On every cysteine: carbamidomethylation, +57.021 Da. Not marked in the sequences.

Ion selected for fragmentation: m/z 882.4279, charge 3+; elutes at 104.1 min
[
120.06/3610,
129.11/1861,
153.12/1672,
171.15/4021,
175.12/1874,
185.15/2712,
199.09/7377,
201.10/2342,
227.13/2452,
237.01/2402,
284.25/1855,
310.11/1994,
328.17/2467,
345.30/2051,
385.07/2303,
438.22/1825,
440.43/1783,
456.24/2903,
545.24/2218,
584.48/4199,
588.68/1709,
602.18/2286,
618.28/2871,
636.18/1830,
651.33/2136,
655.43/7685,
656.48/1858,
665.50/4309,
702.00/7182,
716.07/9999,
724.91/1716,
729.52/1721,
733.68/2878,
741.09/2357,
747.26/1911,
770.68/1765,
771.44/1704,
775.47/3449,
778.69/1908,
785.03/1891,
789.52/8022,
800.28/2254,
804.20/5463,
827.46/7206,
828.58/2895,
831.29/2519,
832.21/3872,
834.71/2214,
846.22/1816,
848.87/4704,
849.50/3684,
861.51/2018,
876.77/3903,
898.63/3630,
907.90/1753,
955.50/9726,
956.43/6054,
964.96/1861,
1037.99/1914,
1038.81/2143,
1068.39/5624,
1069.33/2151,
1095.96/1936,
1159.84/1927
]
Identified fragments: y1 +R 175.12 | y5 584.48 | y6 +A 655.43 | y8 +GD 827.46 | y9 +A 898.63 | y10 +G 955.50 | y17 2+ 907.90 | y18 2+ +L 964.96 | y19 2+ +F 1037.99 | y20 2+ +D 1095.96 | y22 2+ +GA 1159.84 | y24 3+ +PE 848.87 | b2 +TP 199.09 | b3 +E 328.17 | b4 +G 385.07 | b5 +A 456.24 | b8 +DFL 831.29 | b13 2+ 716.07 | b14 2+ +F 789.52 | b15 2+ +I 846.22 | b3-H2O 310.11 | b5-H2O 438.22 | a2 171.15 | precursor-H2O 3+ 876.77 | immonium F 120.06 | y6 isotope 656.48 | y8 isotope 828.58 | y10 isotope 956.43
Likeliest peptide: TPEGADFLEEFGHFIGAGDAPALQR (prob. 99%)
Mods: none; Elemental formula: C119H173N31O38; Share of listed intensity explained: 54%; Bond coverage: 16 of 24; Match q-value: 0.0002

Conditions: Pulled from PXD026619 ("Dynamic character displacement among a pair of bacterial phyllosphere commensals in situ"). Organisms in this study: Rhizobium sp. Leaf68 and Sphingomonas sp. Leaf257. Digested with trypsin. Recorded with HCD fragmentation (instrument: Orbitrap Fusion). Fragment masses are of low resolution, good to about 0.5 m/z.